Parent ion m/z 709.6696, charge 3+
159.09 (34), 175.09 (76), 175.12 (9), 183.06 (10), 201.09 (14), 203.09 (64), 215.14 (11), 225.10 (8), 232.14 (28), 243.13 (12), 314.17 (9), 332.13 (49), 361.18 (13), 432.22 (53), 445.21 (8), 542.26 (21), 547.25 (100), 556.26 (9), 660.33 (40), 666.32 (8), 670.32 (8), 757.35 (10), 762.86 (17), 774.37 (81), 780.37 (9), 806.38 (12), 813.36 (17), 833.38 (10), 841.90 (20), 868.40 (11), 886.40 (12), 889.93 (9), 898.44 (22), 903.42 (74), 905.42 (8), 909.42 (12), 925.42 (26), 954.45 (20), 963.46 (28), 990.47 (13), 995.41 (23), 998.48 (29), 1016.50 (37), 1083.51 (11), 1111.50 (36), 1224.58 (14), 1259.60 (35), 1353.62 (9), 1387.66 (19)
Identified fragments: 175.12 (y1) | 232.14 (y2) | 361.18 (y3) | 432.22 (y4) | 547.25 (y5) | 660.33 (y6) | 774.37 (y7) | 903.42 (y8) | 1016.50 (y9) | 1259.60 (y11) | 1387.66 (y12) | 762.86 (y13++) | 806.38 (y14++) | 841.90 (y15++) | 898.44 (y16++) | 998.48 (y18++) | 203.09 (b2) | 332.13 (b3) | 445.21 (b4) | 868.40 (b8) | 925.42 (b9) | 1111.50 (b10) | 556.26 (b10++) | 1224.58 (b11) | 1353.62 (b12) | 757.35 (y7-NH3) | 886.40 (y8-NH3) | 833.38 (y15-NH3++) | 889.93 (y16-NH3++) | 954.45 (y17-NH3++) | 175.09 (a2) | 1083.51 (a10) | 201.09 (internal AE) | 215.14 (internal EL-CO) | 225.10 (internal SH) | 243.13 (internal EL) | 314.17 (internal AEL) | 159.09 (imm W)
Plausible peptides:
1. MAELASHQGWLENIDAEGR (very high, 99%)
Modified residues: none; Chemical formula: C90H139N27O31S; Theoretical neutral mass: 2125.9851 Da; Precursor error: +0.9 ppm; Protein match: Spectrin beta chain, erythrocytic (Sptb, P15508); Position in protein: 1311-1329; Taxon: Mus musculus; Order not shown by the fragments: none

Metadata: The material is from Mus musculus. Sample conditions: material: brain. For digestion, trypsin was used. Source instrument: Q Exactive.